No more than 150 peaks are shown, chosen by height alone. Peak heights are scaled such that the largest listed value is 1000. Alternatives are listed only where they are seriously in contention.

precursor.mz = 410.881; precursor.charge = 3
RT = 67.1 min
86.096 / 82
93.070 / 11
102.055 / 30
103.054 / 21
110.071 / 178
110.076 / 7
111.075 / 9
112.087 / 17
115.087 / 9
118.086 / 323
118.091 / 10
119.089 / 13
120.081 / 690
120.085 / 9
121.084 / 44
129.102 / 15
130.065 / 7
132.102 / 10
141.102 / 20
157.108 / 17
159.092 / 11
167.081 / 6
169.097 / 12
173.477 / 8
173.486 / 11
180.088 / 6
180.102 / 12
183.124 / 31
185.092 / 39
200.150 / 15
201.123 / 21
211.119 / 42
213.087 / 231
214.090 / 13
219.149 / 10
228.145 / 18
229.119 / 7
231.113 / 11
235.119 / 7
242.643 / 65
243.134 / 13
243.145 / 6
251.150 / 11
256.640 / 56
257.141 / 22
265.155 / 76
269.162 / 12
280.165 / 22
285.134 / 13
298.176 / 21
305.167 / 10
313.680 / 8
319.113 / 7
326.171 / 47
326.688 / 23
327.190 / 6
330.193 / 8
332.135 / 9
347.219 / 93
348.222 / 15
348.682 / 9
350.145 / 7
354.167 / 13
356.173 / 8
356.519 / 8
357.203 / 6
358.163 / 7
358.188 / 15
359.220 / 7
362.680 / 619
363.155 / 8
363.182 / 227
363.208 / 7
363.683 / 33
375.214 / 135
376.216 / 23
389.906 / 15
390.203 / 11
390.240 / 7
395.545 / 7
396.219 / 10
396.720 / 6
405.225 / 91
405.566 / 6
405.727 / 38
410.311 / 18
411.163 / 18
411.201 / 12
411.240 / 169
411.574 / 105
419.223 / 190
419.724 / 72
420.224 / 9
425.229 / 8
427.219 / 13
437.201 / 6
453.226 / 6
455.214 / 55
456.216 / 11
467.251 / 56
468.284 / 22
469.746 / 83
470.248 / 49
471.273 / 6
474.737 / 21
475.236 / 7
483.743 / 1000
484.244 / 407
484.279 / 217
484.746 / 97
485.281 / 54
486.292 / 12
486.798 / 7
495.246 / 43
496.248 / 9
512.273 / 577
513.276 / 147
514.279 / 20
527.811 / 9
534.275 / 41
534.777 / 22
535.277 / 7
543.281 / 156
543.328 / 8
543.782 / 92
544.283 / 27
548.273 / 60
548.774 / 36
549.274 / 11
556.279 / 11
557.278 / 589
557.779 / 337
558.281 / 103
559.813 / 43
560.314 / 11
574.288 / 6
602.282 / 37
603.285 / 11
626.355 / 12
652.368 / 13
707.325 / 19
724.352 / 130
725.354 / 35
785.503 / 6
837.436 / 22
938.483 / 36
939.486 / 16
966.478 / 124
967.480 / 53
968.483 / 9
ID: RAFHPDLEFV 99%
Elemental formula: C58H83N15O15
Theoretical neutral mass: 1229.6193 Da
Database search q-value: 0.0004
Protein match: Acyl-CoA 6-desaturase (FADS2, O95864)
Location: 73-82
Stretches of unproven order: R1-A2
Fragment matches: 483.743 b8²⁺, 120.081 immonium F, 362.680 b6²⁺, 557.278 b9²⁺, 512.273 b4, 484.244 b8²⁺ iso1, 557.779 b9²⁺ iso1, 118.086 y1, 213.087 internal-PD, 363.182 b6²⁺ iso1, 484.279 a4, 419.223 b7²⁺, 110.071 immonium H, 513.276 b4 iso1, 375.214 b3, 724.352 b6, 966.478 b8, 558.281 b9²⁺ iso2, 484.746 b8²⁺ iso2, 347.219 a3, 86.096 immonium L/I, 265.155 y2, 419.724 b7²⁺ iso1, 548.273 b9-H2O²⁺, 256.640 b4²⁺, 455.214 internal-PDLE, 485.281 a4 iso1, 967.480 b8 iso1, 326.171 internal-PDL, 121.084 immonium F iso1, 495.246 b4-NH3, 211.119 b2-NH3, 185.092 internal-PD-CO, 602.282 internal-PDLEF, 548.774 b9-H2O²⁺ iso1, 938.483 a8, 725.354 b6 iso1, 363.683 b6²⁺ iso2, 102.055 immonium E, 376.216 b3 iso1, 837.436 b7, 257.141 internal-FH-CO, 201.123 internal-DL-CO, 474.737 b8-H2O²⁺, 514.279 b4 iso2, 707.325 b6-NH3, 228.145 b2, 112.087 immonium R-NH3, 939.486 a8 iso1, 200.150 a2, 358.188 b3-NH3, 348.222 a3 iso1, 214.090 internal-PD iso1, 119.089 y1 iso1, 354.167 b6-NH3²⁺, 243.134 internal-LE, 285.134 internal-FH, 549.274 b9-H2O²⁺ iso2, 456.216 internal-PDLE iso1, 603.285 internal-PDLEF iso1, 390.203 internal-LEF, 305.167 b5²⁺, 420.224 b7²⁺ iso2, 968.483 b8 iso2, 111.075 immonium H iso1, 496.248 b4-NH3 iso1, 356.173 internal-AFH, 235.119 internal-HP, 229.119 internal-DL, 358.163 internal-DLE, 350.145 internal-HPD, 475.236 b8-H2O²⁺ iso1, 453.226 internal-AFHP, 357.203 b3-H2O

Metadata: Organism: Homo sapiens. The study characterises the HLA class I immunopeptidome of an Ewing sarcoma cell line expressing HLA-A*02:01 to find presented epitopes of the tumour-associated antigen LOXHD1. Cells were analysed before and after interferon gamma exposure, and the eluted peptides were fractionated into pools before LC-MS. Proteolytic digestion was not part of the sample preparation. Acquired on Orbitrap Fusion with HCD.